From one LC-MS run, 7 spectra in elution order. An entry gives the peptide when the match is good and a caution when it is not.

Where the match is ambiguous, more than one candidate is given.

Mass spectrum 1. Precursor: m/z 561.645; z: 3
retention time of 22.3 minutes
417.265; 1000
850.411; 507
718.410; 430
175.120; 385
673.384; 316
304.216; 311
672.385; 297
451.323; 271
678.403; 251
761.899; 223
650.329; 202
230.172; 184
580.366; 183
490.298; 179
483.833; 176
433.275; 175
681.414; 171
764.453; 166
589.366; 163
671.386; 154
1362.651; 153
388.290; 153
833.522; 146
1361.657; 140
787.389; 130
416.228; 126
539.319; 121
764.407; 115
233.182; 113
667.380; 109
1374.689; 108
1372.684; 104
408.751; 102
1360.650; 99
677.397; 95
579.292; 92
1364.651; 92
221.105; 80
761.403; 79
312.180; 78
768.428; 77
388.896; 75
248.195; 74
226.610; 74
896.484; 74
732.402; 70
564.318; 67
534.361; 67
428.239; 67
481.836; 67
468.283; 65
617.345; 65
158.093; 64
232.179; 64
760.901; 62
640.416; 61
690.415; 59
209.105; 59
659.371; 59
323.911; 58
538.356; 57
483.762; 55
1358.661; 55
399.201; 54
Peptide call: (tmtpro)-QMNGDPEK(tmtpro)R - low, 50%; (tmtpro)-ANVEHM(ox)TEK(tmtpro) - very low, 5%
Interpreted peaks (top candidate):
158.093 → y1-NH3
175.120 → y1
304.216 → y2^2
408.751 → y4-NH3^2
417.265 → y4^2
433.275 → b1
564.318 → b2
833.522 → y4
850.411 → b5

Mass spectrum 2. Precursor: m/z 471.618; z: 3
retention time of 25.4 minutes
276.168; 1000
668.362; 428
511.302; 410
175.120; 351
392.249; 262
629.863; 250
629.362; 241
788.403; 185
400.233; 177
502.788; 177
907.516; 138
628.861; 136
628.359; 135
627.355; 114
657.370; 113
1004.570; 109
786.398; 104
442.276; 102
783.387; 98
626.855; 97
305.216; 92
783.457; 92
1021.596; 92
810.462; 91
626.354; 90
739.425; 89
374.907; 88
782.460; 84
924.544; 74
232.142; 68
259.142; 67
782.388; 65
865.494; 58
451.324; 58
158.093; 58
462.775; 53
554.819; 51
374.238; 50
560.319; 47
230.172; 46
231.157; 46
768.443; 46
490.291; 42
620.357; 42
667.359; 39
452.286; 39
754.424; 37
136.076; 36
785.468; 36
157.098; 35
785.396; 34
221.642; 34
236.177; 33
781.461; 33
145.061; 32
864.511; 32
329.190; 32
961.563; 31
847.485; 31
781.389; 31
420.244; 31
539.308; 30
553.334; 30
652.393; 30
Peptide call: (tmtpro)-SPPASLRPQR - medium, 75%
Interpreted peaks:
158.093 → y1-NH3
175.120 → y1
305.216 → intact tag
392.249 → b1
400.233 → y3
462.775 → y8^2
502.788 → y9-NH3^2
511.302 → y9^2
539.308 → y4-NH3
652.393 → y5-NH3
739.425 → y6-NH3
810.462 → y7-NH3
907.516 → y8-NH3
924.544 → y8
1004.570 → y9-NH3
1021.596 → y9

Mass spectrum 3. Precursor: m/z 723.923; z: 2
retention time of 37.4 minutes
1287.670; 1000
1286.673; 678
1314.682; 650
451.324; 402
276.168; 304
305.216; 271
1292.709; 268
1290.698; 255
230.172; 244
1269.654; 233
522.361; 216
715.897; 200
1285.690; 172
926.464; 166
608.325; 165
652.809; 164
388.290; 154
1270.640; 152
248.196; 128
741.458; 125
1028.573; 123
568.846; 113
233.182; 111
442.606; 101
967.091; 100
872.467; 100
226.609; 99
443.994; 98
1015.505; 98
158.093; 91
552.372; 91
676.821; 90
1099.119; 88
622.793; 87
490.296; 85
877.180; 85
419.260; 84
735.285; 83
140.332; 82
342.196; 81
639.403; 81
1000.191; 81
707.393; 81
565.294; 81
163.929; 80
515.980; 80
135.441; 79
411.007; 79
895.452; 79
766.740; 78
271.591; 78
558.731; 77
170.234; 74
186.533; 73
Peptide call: (tmtpro)-TSDVTSTK(tmtpro) - medium, 80%
Interpreted peaks:
305.216 → intact tag
451.324 → y1
552.372 → y2
608.325 → b3
639.403 → y3
707.393 → b4

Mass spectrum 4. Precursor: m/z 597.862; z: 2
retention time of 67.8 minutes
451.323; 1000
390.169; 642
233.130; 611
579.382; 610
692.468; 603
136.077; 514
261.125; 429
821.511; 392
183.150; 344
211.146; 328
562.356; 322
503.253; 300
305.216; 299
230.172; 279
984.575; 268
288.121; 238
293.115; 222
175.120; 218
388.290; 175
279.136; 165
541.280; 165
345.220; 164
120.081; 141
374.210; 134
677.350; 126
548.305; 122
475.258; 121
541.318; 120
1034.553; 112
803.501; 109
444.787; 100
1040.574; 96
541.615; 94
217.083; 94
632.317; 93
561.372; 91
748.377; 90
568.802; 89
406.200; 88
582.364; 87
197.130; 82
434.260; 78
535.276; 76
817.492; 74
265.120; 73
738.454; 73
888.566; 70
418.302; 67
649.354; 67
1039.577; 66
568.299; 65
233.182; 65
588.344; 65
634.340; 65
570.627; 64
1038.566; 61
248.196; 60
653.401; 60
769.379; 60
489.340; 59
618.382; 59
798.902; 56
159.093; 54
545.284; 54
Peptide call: (ac)-YPSLLQK(tmtpro) - low, 50%
Interpreted peaks:
136.077 → imm Y
305.216 → intact tag
390.169 → b3
451.323 → y1
475.258 → a4
503.253 → b4
561.372 → y2-H2O
562.356 → y2-NH3
579.382 → y2
692.468 → y3

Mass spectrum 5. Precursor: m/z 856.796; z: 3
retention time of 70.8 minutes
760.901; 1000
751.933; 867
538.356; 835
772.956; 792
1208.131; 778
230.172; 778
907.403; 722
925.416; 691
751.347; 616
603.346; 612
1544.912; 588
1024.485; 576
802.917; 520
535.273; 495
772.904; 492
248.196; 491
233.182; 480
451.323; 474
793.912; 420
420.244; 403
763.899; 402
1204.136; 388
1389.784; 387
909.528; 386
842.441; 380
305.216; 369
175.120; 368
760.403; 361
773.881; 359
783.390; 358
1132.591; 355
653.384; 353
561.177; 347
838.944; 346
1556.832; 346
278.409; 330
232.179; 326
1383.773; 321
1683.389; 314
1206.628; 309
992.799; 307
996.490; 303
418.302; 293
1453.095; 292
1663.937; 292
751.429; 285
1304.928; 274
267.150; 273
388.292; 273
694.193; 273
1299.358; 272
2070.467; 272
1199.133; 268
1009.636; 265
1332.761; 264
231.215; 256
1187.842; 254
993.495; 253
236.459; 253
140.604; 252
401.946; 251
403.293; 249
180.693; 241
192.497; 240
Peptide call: (tmtpro)-DDTDSSVPFSK(tmtpro)QDSK(tmtpro) - fairly high, 95%
Taxon: Mus musculus | Order not fixed by the main ion series: T3-D4, P8-Q12
Interpreted peaks:
305.216 → intact tag
420.244 → b1
451.323 → y1
535.273 → b2
538.356 → y2
653.384 → y3
751.347 → b4
772.956 → y8^2
907.403 → b6-H2O
909.528 → y11^2
925.416 → b6
996.490 → a7
1024.485 → b7
1544.912 → y8

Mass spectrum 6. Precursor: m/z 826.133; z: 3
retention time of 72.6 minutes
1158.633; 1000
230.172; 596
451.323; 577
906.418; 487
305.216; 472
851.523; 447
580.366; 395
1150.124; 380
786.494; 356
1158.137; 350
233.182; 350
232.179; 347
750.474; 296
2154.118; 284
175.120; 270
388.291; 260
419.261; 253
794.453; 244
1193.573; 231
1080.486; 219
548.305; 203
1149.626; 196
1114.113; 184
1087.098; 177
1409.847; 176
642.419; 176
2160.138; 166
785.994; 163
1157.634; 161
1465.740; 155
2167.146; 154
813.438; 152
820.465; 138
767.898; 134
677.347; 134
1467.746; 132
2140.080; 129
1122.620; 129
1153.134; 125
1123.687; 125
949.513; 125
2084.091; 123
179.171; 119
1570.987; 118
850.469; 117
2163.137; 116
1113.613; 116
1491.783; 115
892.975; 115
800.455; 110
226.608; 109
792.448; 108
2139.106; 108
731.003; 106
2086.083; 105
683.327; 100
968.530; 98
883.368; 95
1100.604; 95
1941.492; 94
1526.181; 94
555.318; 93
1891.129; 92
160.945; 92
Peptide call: (tmtpro)-NEENDSSLK(tmtpro)TGLEK(tmtpro) - high, 99%
Taxon: Mus musculus | Order not fixed by the main ion series: N4-D5, G11-L12
Interpreted peaks:
305.216 → intact tag
419.261 → b1
451.323 → y1
548.305 → b2
580.366 → y2
642.419 → y6^2
677.347 → b3
750.474 → y4
785.994 → y9^2
813.438 → b9^2
820.465 → prec-NH3^3
851.523 → y5
906.418 → b5
1080.486 → b7
1193.573 → b8
1570.987 → y9

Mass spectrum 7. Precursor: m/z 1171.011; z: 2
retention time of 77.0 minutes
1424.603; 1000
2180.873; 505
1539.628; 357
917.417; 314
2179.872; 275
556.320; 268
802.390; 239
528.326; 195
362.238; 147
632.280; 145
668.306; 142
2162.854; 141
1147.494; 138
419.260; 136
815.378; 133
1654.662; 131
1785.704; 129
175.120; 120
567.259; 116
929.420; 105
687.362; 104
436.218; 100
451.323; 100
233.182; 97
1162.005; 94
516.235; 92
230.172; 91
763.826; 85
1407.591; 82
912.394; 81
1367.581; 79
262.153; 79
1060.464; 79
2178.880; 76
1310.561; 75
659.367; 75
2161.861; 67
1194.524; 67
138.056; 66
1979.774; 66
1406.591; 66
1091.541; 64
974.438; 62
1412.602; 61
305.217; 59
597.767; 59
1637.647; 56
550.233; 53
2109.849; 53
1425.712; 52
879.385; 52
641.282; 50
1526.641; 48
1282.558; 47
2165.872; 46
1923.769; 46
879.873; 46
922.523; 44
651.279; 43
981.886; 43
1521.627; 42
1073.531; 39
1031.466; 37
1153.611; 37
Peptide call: (tmtpro)-GGHMDDGGYSMNFTMSSSR - high, 99%
Taxon: Mus musculus | Order not fixed by the main ion series: none
Interpreted peaks:
175.120 → y1
262.153 → y2
305.217 → intact tag
362.238 → b1
419.260 → b2
436.218 → y4
528.326 → a3
550.233 → y5-NH3
556.320 → b3
567.259 → y5
597.767 → b9^2
632.280 → b10-H2O^2
641.282 → b10^2
651.279 → y6-NH3
659.367 → a4
668.306 → y6
687.362 → b4
763.826 → b12^2
802.390 → b5
815.378 → y7
912.394 → y8-NH3
917.417 → b6
929.420 → y8
974.438 → b7
981.886 → y18-NH3^2
1031.466 → b8
1060.464 → y9
1147.494 → y10
1162.005 → prec-H2O^2
1194.524 → b9
1310.561 → y11
1367.581 → y12
1406.591 → y13-H2O
1407.591 → y13-H2O M+1
1412.602 → b11
1424.603 → y13
1521.627 → y14-H2O
1526.641 → b12
1539.628 → y14
1654.662 → y15
1785.704 → y16
1979.774 → y18

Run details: The sample was obtained from Mus musculus. Sample conditions: run type: fraction series; material: cerebellum; fraction: 64. The proteins underwent trypsin digestion. Fragmentation was carried out by HCD, with Orbitrap Exploris 480 as the instrument.